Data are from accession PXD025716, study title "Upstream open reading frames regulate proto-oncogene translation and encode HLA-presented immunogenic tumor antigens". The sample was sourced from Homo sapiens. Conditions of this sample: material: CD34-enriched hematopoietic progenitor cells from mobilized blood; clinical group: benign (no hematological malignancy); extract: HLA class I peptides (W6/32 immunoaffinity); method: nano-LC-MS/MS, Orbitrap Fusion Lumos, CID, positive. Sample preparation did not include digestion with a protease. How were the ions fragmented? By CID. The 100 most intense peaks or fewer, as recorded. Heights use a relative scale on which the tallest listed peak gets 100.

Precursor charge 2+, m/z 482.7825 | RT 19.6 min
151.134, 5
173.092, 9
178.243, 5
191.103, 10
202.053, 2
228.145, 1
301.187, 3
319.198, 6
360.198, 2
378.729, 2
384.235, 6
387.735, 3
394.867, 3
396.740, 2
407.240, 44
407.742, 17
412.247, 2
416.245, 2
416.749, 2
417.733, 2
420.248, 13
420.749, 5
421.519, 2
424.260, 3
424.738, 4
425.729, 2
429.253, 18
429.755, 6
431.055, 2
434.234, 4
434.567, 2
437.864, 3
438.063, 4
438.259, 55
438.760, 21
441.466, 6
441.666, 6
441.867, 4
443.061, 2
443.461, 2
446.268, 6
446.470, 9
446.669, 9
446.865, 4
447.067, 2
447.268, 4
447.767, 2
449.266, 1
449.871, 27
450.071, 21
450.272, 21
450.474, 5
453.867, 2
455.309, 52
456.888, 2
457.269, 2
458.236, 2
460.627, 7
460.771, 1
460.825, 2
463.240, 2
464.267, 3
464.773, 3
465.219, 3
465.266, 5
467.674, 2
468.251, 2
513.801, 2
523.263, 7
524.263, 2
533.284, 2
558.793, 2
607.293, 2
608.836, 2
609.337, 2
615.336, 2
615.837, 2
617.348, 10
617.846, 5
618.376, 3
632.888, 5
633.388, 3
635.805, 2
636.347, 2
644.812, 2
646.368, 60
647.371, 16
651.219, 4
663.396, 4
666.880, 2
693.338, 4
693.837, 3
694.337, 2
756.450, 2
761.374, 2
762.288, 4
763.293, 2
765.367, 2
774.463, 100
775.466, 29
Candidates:
  RFQTLKTA [very low, 30%]
  ARFTGIKTA [very low, 25%]
  AFRASLKTA [very low, 5%]
More than one peptide fits the precursor and some of the fragments.
Measured neutral mass: 963.550 Da
Ions assigned (top candidate):
b6: 774.46
b5: 646.37
b7^2+: 438.26
b6 isotope: 775.47
b7^2+ isotope: 438.76
b7-18^2+: 429.25
b5 isotope: 647.37
y2: 191.10
y2-18: 173.09
b7-18^2+ isotope: 429.76
y3: 319.20
a5: 618.38
y3-18: 301.19
b6^2+: 387.74
b4: 533.28
b6-18^2+: 378.73
b6-18: 756.45